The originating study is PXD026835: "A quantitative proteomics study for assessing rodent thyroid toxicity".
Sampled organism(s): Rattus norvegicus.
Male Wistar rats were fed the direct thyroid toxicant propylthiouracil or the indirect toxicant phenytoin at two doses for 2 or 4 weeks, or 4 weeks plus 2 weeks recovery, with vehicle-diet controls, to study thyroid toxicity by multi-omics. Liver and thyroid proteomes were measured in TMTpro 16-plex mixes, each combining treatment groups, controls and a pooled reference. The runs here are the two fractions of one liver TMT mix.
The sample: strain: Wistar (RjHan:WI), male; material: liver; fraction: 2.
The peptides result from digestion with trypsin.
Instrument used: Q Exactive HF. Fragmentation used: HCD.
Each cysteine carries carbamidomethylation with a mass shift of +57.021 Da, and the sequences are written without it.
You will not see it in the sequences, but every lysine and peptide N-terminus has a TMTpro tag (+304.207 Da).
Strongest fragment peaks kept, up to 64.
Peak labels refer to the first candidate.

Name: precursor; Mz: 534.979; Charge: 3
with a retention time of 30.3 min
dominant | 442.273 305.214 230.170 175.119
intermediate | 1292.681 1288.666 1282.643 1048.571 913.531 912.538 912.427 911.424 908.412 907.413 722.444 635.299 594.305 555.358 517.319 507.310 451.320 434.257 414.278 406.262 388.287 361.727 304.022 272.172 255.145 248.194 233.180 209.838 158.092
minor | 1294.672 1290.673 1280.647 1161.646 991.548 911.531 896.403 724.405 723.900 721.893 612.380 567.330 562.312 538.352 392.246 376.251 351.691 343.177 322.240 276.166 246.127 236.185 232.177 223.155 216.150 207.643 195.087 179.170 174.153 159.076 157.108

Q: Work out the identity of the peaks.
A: 175.119 is y1 +R; 722.444 is y3 +KD; 361.727 is y3 2+; 991.548 is y6 +PGD; 1048.571 is y7 +G; 1161.646 is y8 +I; 442.273 is b1 +H; 555.358 is b2 +I; 612.380 is b3 +G; 157.108 is y1-H2O; 158.092 is y1-NH3; 414.278 is a1; 305.214 is intact tag

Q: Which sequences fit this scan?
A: HIGPGDKDR (0.99)

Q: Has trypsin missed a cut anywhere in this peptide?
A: 1 missed: after K7.

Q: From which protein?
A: Glycine cleavage system P protein (Gldc, A0A8I6AWV3), residues 71 to 79; it is shared, with other genes numbering 1.

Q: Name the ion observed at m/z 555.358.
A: The peak at m/z 555.358 comes from b2, that is, the first 2 residues (HI), charge 1+.